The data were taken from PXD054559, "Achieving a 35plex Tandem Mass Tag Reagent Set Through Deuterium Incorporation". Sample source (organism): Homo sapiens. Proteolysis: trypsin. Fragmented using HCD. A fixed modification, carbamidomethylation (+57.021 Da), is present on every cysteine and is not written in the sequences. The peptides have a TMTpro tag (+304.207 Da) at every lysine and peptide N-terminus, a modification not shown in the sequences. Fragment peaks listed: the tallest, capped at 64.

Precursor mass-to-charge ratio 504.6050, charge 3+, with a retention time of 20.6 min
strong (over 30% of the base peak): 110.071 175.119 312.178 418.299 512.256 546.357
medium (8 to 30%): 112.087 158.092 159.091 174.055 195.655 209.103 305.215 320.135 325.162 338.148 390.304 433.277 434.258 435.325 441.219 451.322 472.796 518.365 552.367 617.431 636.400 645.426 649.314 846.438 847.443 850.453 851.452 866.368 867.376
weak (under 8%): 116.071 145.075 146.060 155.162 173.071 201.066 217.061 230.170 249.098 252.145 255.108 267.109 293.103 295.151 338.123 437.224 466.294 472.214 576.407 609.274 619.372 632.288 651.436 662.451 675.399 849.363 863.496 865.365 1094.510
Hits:
#1 IQVW[Dioxidation]HAEHR (prob. 0.90)
Modified residues: dioxidation on W4; Chemical formula: C61[13C]7H103N19[15N]2O18; Share of listed intensity explained: 67%; Bonds covered: 8 of 8; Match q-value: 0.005; From protein: Ezrin (EZR, P15311); Protein positions: 172-180; Species: Homo sapiens; Residues whose order the peaks leave open: none
Labelled peaks: Imm-H at 110.071, Imm-R-NH3 at 112.087, y1-NH3 at 158.092, Imm-W at 159.091, y1 at 175.119, HA internal at 209.103, EH-H2O internal at 249.098, EH internal at 267.109, y2-NH3 at 295.151, tag ion at 305.215, y2 at 312.178, HAE-H2O internal at 320.135, y5++ at 325.162, HAE internal at 338.148, a1 at 390.304, b1 at 418.299, y3 at 441.219, y4 at 512.256, a2 at 518.365, b2 at 546.357, a3 at 617.431, y5-NH3 at 632.288, b3 at 645.426, y5 at 649.314, b4 at 863.496, y6 at 867.376, y8 at 1094.510